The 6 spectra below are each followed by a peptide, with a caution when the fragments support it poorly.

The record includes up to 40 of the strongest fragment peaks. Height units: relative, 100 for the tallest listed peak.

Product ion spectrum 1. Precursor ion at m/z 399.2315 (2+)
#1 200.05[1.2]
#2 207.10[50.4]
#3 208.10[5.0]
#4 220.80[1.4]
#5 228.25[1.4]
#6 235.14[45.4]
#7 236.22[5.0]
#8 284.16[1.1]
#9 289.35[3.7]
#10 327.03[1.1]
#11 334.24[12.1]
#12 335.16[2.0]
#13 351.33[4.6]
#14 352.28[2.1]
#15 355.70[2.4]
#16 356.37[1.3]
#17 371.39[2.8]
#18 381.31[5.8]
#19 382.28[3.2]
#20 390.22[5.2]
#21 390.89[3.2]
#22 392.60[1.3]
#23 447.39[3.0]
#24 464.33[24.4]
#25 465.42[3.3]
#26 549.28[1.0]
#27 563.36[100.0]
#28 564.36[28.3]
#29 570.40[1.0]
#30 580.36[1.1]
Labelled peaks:
  351.33 y3
  464.33 y4
  563.36 y5
  355.70 y6^2+
  235.14 b2
  334.24 b3
  207.10 a2
  465.42 y4 13C
  564.36 y5 13C
Assignment: SFVIFGK, probability 65%

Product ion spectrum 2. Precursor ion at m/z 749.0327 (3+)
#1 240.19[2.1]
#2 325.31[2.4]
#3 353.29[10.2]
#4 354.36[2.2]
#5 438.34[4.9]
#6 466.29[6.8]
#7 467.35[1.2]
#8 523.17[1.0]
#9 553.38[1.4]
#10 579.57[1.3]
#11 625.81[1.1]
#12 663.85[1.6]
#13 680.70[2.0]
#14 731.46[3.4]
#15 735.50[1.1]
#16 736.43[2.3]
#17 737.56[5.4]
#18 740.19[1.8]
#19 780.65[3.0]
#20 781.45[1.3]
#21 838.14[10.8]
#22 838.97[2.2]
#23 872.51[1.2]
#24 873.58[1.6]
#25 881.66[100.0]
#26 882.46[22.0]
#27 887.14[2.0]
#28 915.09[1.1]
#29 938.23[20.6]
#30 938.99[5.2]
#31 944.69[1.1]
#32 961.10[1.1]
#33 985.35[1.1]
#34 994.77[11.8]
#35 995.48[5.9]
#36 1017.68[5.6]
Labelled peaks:
  680.70 y12^2+
  780.65 y14^2+
  838.14 y15^2+
  881.66 y16^2+
  938.23 y17^2+
  994.77 y18^2+
  240.19 b2-H2O
  353.29 b3-H2O
  466.29 b4-H2O
  354.36 b3-H2O 13C
  467.35 b4-H2O 13C
Assignment: EQLISDAETTITHIQEDSSK, probability 90%
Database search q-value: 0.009

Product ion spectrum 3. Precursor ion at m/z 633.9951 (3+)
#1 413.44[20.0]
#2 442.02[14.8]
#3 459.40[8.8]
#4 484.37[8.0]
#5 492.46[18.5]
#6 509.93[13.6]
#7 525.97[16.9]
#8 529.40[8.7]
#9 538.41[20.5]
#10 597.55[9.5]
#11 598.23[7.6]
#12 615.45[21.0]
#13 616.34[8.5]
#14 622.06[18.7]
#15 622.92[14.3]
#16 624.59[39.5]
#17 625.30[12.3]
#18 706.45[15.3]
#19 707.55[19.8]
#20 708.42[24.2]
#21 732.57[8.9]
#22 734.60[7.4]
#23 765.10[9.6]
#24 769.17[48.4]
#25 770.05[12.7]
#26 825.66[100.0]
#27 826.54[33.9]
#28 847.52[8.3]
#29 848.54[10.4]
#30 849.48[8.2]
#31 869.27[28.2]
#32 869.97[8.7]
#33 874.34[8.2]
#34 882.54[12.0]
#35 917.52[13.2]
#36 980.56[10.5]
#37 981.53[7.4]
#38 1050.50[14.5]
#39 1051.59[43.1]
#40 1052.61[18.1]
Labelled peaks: none
Assignment: unknown

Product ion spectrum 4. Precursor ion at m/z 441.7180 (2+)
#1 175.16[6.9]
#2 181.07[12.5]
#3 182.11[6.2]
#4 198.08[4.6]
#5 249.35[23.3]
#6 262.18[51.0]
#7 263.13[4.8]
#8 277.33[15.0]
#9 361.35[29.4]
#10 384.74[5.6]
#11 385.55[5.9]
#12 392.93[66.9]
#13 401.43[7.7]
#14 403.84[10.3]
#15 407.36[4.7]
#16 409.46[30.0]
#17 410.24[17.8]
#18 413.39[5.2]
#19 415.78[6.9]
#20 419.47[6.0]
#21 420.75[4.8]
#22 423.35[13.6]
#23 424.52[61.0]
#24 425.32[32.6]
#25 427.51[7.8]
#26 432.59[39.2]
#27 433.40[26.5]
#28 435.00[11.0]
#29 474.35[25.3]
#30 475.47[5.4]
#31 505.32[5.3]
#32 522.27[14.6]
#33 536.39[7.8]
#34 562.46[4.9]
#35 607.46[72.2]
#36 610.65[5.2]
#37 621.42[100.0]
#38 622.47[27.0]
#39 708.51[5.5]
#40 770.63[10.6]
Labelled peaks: none
Assignment: unidentified

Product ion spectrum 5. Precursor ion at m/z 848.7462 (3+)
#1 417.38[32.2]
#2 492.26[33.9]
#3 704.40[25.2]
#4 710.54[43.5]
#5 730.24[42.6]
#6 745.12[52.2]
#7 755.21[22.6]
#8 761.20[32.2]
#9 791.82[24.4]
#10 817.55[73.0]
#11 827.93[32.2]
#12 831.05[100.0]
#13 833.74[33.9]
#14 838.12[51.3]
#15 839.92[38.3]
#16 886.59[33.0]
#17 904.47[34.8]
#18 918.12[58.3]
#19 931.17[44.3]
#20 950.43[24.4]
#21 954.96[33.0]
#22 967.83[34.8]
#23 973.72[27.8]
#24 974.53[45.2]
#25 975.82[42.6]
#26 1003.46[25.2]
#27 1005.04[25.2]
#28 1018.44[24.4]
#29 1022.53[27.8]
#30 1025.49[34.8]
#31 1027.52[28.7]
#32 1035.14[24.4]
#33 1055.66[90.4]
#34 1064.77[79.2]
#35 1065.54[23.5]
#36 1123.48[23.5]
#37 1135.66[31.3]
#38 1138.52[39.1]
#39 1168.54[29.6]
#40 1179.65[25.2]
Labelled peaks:
  492.26 y4
  1135.66 y11
  755.21 y14^2+
  918.12 y17^2+
  967.83 y18^2+
  417.38 b4
  710.54 b7
  1027.52 b20^2+
  1064.77 y20^2+ or y10
Assignment: VDMAPPVQPTFILADDTGALDDDK, probability 65%

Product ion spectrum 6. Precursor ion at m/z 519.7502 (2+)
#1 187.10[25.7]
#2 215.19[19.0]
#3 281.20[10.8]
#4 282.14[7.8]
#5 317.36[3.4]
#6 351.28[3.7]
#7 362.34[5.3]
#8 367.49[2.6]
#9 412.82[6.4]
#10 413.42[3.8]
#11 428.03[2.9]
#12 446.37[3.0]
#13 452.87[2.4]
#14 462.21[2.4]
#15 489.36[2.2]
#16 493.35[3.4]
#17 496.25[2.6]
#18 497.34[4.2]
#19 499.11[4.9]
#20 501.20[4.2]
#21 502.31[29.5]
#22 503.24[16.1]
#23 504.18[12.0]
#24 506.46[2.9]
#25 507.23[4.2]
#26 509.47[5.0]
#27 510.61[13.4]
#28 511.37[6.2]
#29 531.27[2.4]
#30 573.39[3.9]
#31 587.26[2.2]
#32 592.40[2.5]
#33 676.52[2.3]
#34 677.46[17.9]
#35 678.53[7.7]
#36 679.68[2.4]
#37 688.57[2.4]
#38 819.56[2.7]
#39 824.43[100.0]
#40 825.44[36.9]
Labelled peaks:
  351.28 y3
  677.46 y5
  824.43 y6
  412.82 y6^2+
  215.19 b2
  362.34 b3
  507.23 b4-H2O
  187.10 a2
  510.61 precursor-H2O^2+
  678.53 y5 13C
  825.44 y6 13C
Assignment: DVFYYGFK, probability 65%

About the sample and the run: The study covers Bathymodiolus thermophilus and Bathymodiolus azoricus. The sample: material: gill tissue. Cleaved with trypsin. Fragments were measured at unit resolution, so match them within 0.5 m/z.